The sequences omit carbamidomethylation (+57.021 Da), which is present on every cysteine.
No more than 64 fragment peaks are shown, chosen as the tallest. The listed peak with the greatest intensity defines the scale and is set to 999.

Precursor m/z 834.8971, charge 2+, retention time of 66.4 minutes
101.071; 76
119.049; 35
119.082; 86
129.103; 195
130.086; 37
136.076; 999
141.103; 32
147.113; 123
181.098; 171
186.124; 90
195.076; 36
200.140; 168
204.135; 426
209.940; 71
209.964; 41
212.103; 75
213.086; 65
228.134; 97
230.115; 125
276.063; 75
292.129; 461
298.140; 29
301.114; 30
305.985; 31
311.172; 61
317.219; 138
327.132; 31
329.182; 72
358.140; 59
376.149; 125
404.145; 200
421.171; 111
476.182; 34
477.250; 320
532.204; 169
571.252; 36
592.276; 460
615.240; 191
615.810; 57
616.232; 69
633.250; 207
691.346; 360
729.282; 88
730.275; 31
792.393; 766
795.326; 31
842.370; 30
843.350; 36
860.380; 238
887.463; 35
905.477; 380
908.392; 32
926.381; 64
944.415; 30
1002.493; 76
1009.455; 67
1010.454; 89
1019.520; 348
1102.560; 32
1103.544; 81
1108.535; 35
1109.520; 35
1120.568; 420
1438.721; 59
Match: QEYQTNLTVDCIGK (0.98)
PTMs: only the fixed ones
Elemental formula: C70H113N19O26S
Monoisotopic mass: 1667.7825 Da
Error: -1.7 ppm
Explained intensity: 80%
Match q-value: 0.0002
From protein: Exosporium cysteine rich protein (CdeC, Q18AS2)
Location: 312-325
Organism: Clostridioides difficile
Residues whose order the peaks leave open: Q1-Y3
Matched peaks:
147.113	y1
204.135	y2
317.219	y3
477.250	y4
592.276	y5
691.346	y6
792.393	y7
905.477	y8
1019.520	y9
1120.568	y10
421.171	b3
129.103	y1-H2O
130.086	y1-NH3
186.124	y2-H2O
887.463	y8-H2O
1002.493	y9-NH3
1102.560	y10-H2O
1103.544	y10-NH3
615.810	y11-H2O 2+
404.145	b3-NH3
532.204	b4-NH3
633.250	b5-NH3
860.380	b7-NH3
101.071	a1
230.115	a2
200.140	int(NL-CO)
228.134	int(NL)
276.063	int(DC)
292.129	int(YQ)
311.172	int(TNL-H2O)
329.182	int(TNL)
476.182	int(TVDC)
136.076	imm. Y

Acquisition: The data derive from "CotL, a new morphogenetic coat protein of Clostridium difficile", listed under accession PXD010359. Sampled organism(s): Clostridioides difficile 630. Conditions of this sample: strain: 630; material: spores; extract: total spore proteins, urea 8 M. The protease here was trypsin. Acquired on Q Exactive HF with HCD.